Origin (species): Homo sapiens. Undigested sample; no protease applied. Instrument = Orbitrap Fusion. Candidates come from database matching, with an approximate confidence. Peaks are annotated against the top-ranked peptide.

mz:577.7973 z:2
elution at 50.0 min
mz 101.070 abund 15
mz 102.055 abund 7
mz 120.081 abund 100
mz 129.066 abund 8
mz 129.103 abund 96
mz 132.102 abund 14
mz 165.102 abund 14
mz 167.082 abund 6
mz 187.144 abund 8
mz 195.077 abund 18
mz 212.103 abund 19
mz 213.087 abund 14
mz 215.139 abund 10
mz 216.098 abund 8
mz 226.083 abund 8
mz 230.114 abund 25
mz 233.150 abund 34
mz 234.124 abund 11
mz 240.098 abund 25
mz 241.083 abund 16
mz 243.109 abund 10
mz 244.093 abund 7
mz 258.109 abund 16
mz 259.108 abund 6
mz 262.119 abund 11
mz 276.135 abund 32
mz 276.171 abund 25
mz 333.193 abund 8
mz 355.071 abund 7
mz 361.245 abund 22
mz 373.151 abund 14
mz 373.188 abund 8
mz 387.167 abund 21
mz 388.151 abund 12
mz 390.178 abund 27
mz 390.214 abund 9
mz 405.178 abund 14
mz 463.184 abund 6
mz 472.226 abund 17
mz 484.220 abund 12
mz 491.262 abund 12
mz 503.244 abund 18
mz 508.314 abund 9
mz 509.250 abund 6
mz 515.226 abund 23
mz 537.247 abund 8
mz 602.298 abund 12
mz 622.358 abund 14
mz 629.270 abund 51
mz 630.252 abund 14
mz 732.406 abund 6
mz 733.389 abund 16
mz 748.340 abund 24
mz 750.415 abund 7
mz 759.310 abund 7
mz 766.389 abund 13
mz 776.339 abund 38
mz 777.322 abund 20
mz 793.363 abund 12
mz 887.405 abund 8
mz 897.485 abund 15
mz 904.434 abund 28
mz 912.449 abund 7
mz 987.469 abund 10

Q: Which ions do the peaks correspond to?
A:
132.102 y1
233.150 y2
361.245 y3
508.314 y4
622.358 y5
750.415 y6
897.485 y7
258.109 b2
405.178 b3
215.139 y2-H2O
732.406 y6-H2O
733.389 y6-NH3
240.098 b2-H2O
241.083 b2-NH3
387.167 b3-H2O
388.151 b3-NH3
515.226 b4-H2O
629.270 b5-H2O
630.252 b5-NH3
776.339 b6-H2O
777.322 b6-NH3
904.434 b7-H2O
503.244 b8-H2O²⁺
101.070 a1
230.114 a2
234.124 int NF-CO
243.109 int QN
262.119 int NF
276.135 int FQ
276.171 int FK
390.178 int FQN
390.214 int NFK
491.262 int NFKT
537.247 int FQNF
102.055 imm E
120.081 imm F

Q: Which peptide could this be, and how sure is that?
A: QEFQNFKTL (almost certain)

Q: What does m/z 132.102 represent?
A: The ion y1 gives the peak at m/z 132.102; it corresponds to the last residue (L), charge 1+.

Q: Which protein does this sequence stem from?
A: Centromere-associated protein E (CENPE, Q02224), residues 817 to 825.

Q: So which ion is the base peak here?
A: At m/z 120.081 the ion is imm F, which denotes the immonium ion of phenylalanine.